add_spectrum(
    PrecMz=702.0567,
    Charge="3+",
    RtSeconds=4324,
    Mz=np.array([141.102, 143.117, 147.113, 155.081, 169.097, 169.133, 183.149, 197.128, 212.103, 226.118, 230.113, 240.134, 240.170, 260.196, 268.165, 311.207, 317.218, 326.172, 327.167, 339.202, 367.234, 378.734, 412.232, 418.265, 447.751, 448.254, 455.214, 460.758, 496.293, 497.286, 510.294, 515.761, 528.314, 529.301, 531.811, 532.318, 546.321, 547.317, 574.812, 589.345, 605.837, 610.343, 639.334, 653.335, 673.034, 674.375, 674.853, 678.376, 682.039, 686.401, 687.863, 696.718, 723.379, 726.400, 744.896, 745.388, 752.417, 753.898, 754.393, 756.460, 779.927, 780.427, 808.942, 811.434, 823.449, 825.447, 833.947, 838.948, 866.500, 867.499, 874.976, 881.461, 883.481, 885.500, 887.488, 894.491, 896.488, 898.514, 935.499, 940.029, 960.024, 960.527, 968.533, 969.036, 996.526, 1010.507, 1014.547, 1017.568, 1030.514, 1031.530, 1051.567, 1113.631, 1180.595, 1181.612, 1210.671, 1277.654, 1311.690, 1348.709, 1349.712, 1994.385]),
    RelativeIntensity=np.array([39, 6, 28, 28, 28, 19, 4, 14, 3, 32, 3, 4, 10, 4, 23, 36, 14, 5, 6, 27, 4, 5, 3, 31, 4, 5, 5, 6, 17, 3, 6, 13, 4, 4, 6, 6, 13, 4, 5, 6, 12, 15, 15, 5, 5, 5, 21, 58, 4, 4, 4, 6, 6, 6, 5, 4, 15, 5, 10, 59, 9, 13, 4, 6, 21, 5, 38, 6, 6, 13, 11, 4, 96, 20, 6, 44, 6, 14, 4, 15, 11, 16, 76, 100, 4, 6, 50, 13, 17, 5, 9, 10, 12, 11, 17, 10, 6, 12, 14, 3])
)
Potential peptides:
#1 APGIVYRHPVEEPLQTGIK, confident, 99%
Modified residues: none; Theoretical neutral mass: 2103.1477 Da; Error: +0.3 ppm; Explained intensity: 74%; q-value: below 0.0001; Protein match: ATP synthase subunit alpha (atpA, Q6MGM5); Protein positions: 135-153; Residues whose order the peaks leave open: R7-H8, P9-V10
Fragment matches:
m/z 147.113: y1
m/z 260.196: y2
m/z 317.218: y3
m/z 418.265: y4
m/z 546.321: y5
m/z 756.460: y7
m/z 378.734: y7^2
m/z 885.500: y8
m/z 1014.547: y9
m/z 1210.671: y11
m/z 605.837: y11^2
m/z 752.417: y13^2
m/z 833.947: y14^2
m/z 883.481: y15^2
m/z 940.029: y16^2
m/z 968.533: y17^2
m/z 678.376: y18^3
m/z 169.097: b2
m/z 226.118: b3
m/z 339.202: b4
m/z 894.491: b8
m/z 447.751: b8^2
m/z 1348.709: b12
m/z 674.853: b12^2
m/z 723.379: b13^2
m/z 779.927: b14^2
m/z 528.314: y5-H2O
m/z 529.301: y5-NH3
m/z 867.499: y8-H2O
m/z 996.526: y9-H2O
m/z 874.976: y15-NH3^2
m/z 960.024: y17-NH3^2
m/z 141.102: a2
m/z 311.207: a4
m/z 866.500: a8
m/z 155.081: int. PG
m/z 169.133: int. PV-CO
m/z 197.128: int. PV
m/z 212.103: int. QT-H2O
m/z 230.113: int. QT
m/z 268.165: int. PGI
m/z 326.172: int. PVE
m/z 367.234: int. PGIV
m/z 455.214: int. PVEE
m/z 686.401: int. PGIVYR
m/z 780.427: b14^2 13C
m/z 960.527: y17-NH3^2 13C
m/z 969.036: y17^2 13C
m/z 1349.712: b12 13C

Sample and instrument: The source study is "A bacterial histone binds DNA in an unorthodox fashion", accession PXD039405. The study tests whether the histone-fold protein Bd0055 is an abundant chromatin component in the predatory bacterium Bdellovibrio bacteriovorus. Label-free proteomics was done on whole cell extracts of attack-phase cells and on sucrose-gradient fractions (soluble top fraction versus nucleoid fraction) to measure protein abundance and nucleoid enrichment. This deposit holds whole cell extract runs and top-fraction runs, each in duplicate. The sample: organism: Bdellovibrio bacteriovorus; material: cells; extract: whole cell extract; method: Q Exactive, HCD, 120 min gradient. enzyme=trypsin. Precursor fragmentation: HCD.